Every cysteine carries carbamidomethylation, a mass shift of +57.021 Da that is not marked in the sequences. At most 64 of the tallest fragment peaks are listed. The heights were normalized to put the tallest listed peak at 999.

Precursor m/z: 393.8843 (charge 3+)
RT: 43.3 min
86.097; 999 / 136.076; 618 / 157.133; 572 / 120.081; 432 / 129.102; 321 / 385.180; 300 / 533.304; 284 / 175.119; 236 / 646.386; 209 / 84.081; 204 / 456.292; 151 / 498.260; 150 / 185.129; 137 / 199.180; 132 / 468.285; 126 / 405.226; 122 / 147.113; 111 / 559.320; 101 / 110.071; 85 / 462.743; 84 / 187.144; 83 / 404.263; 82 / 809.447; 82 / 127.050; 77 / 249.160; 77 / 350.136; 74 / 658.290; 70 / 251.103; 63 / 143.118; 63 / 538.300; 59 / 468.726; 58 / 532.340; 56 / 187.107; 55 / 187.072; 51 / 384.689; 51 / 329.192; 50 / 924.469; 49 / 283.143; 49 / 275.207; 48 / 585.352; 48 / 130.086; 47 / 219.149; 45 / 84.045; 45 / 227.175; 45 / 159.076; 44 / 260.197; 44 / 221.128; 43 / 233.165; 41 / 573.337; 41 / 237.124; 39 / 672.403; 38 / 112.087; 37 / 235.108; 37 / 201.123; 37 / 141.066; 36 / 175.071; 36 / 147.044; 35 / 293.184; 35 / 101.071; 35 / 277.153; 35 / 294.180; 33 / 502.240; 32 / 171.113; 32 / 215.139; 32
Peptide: ALADYLETKR
P(correct): 99%
PTMs: none; Molecular formula: C52H86N14O17; Theoretical neutral mass: 1178.6295 Da; Explained intensity: 56%; Bonds covered: 7 of 9; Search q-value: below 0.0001; Protein's organism: Nasonia vitripennis; Residues whose order the peaks leave open: A1-L2, T8-K9
What each peak is:
84.045: immonium E-H2O
84.081: immonium K-NH3
86.097: immonium L/I
112.087: immonium R-NH3
136.076: immonium Y
157.133: a2
159.076: internal-AD-CO
175.119: y1
185.129: b2
187.072: internal-AD
249.160: internal-YL-CO
277.153: internal-YL
350.136: internal-ADY
404.263: y3
405.226: y6(2+)
462.743: y7(2+)
498.260: y8(2+)
533.304: y4
646.386: y5
809.447: y6
924.469: y7

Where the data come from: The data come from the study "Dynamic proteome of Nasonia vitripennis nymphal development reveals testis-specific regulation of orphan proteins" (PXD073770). The sample derives from Nasonia vitripennis. The protease here was trypsin. The peptides were measured on Q Exactive HF.